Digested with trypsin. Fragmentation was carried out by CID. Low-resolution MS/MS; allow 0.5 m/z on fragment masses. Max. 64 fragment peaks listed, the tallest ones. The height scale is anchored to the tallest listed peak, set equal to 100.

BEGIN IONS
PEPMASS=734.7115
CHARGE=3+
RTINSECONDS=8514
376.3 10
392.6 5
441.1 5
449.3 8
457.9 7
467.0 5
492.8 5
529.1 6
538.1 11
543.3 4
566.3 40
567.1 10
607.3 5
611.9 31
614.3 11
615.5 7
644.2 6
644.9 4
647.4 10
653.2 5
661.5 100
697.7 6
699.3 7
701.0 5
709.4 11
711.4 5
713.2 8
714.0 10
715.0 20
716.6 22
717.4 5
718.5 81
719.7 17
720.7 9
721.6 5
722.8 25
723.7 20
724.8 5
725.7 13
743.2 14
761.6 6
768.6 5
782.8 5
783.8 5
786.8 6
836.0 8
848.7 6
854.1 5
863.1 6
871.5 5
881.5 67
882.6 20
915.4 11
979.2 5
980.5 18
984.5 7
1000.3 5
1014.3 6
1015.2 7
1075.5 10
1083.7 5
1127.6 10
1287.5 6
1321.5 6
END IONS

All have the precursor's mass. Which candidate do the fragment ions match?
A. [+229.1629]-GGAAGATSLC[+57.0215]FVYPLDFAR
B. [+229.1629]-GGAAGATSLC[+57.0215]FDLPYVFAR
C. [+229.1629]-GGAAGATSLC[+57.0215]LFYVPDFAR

A, which is [+229.1629]-GGAAGATSLC[+57.0215]FVYPLDFAR. The b and y ion matches total 14 for A, 12 for B and 10 for C.

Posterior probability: 0.99
Annotated peaks: 718.5 (y6), 881.5 (y7), 980.5 (y8), 1127.6 (y9), 1287.5 (y10), 701.0 (y11++), 543.3 (b5), 614.3 (b6), 915.4 (b9), 1075.5 (b10), 538.1 (b10++), 611.9 (b11++), 1321.5 (b12), 661.5 (b12++), 743.2 (b13++), 979.2 (b17++), 449.3 (b9-H2O++), 882.6 (y7 isotope)